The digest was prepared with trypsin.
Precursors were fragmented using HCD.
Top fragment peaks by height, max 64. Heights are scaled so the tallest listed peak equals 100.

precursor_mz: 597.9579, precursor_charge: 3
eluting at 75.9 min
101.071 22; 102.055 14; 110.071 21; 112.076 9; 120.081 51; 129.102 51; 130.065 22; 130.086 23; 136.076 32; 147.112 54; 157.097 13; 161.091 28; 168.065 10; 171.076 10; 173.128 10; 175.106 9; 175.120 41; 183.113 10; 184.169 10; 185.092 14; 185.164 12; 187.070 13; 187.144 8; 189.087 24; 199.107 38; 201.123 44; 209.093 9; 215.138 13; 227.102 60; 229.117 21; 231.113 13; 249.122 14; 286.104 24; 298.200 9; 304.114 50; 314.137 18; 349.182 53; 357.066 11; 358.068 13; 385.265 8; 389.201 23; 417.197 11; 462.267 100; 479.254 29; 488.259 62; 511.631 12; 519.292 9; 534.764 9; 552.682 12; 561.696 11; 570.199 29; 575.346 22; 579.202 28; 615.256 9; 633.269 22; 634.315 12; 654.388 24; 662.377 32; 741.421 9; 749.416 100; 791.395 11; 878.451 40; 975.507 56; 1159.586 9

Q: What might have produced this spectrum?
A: TSDISEPSPESSILSSR
Match confidence: confident

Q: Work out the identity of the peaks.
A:
- immonium E, 102.06
- int(PS-CO), 157.10
- a_2, 161.09
- b_2-H2O, 171.08
- int(IS-CO), 173.13
- y_1, 175.12
- int(IS-H2O), 183.11
- int(PS), 185.09
- b_2, 189.09
- int(EP-CO), 199.11
- int(IS), 201.12
- int(EP-H2O), 209.09
- int(EP), 227.10
- int(DI), 229.12
- b_3-H2O, 286.10
- b_3, 304.11
- int(SEP), 314.14
- y_3, 349.18
- a_4, 389.20
- b_4, 417.20
- y_4, 462.27
- y_9-H2O(2+), 479.25
- y_9(2+), 488.26
- y_5, 575.35
- b_6-H2O, 615.26
- b_6, 633.27
- y_6, 662.38
- y_7, 749.42
- y_8, 878.45
- y_9, 975.51
- y_11, 1159.59